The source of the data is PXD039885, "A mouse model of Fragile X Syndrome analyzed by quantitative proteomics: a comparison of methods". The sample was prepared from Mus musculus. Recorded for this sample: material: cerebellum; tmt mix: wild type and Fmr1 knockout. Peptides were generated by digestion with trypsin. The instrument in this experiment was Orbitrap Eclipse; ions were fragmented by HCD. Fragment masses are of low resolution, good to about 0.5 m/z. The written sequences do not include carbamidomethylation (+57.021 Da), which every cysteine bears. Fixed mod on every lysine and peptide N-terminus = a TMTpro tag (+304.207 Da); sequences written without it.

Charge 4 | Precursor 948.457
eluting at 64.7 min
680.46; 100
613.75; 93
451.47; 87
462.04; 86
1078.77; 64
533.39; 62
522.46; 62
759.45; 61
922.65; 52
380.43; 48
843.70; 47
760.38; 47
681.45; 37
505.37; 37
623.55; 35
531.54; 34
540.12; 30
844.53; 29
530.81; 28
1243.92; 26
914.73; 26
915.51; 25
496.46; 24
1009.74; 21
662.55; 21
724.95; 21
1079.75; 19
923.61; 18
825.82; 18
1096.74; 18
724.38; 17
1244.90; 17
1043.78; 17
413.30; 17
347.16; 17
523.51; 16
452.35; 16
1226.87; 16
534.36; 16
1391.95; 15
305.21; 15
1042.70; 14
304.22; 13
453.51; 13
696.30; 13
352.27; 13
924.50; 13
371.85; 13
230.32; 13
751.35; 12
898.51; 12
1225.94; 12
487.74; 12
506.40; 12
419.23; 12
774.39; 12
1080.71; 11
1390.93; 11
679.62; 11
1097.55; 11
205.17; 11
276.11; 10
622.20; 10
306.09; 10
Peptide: NNPEYSSFFGVM(ox)GASSAM(ox)VFSAMGAAYGTAK [doubtful] / NNPEYSSFFGVM(ox)GASSAMVFSAM(ox)GAAYGTAK [doubtful] / NNPEYSSFFGVMGASSAM(ox)VFSAM(ox)GAAYGTAK [doubtful]
Measured neutral mass: 3789.799 Da
Peak assignments (first sequence):
680.46; 100 = y(4)
613.75; 93 = unassigned
451.47; 87 = y(1)
462.04; 86 = b(5)++
1078.77; 64 = unassigned
533.39; 62 = b(2)
522.46; 62 = y(2)
759.45; 61 = b(4)
922.65; 52 = b(5)
380.43; 48 = b(4)++
843.70; 47 = y(5)
760.38; 47 = unassigned
681.45; 37 = y(4) isotope
505.37; 37 = a(2)
623.55; 35 = y(3)
531.54; 34 = unassigned
540.12; 30 = unassigned
844.53; 29 = y(5) isotope
530.81; 28 = unassigned
1243.92; 26 = b(8)
914.73; 26 = y(6)
915.51; 25 = unassigned
496.46; 24 = unassigned
1009.74; 21 = b(6)
662.55; 21 = y(4)-H2O
724.95; 21 = unassigned
1079.75; 19 = unassigned
923.61; 18 = b(5) isotope
825.82; 18 = unassigned
1096.74; 18 = b(7)
724.38; 17 = unassigned
1244.90; 17 = unassigned
1043.78; 17 = unassigned
413.30; 17 = unassigned
347.16; 17 = unassigned
523.51; 16 = y(2) isotope
452.35; 16 = y(1) isotope
1226.87; 16 = y(10)-H2O or b(8)-NH3
534.36; 16 = b(2) isotope
1391.95; 15 = y(25)++
305.21; 15 = unassigned
1042.70; 14 = y(8)
304.22; 13 = unassigned
453.51; 13 = unassigned
696.30; 13 = unassigned
352.27; 13 = unassigned
924.50; 13 = unassigned
371.85; 13 = unassigned
230.32; 13 = unassigned
751.35; 12 = unassigned
898.51; 12 = y(15)++
1225.94; 12 = unassigned
487.74; 12 = unassigned
506.40; 12 = unassigned
419.23; 12 = b(1)
774.39; 12 = unassigned
1080.71; 11 = unassigned
1390.93; 11 = b(9)
679.62; 11 = unassigned
1097.55; 11 = b(7) isotope
205.17; 11 = unassigned
276.11; 10 = unassigned
622.20; 10 = unassigned
306.09; 10 = unassigned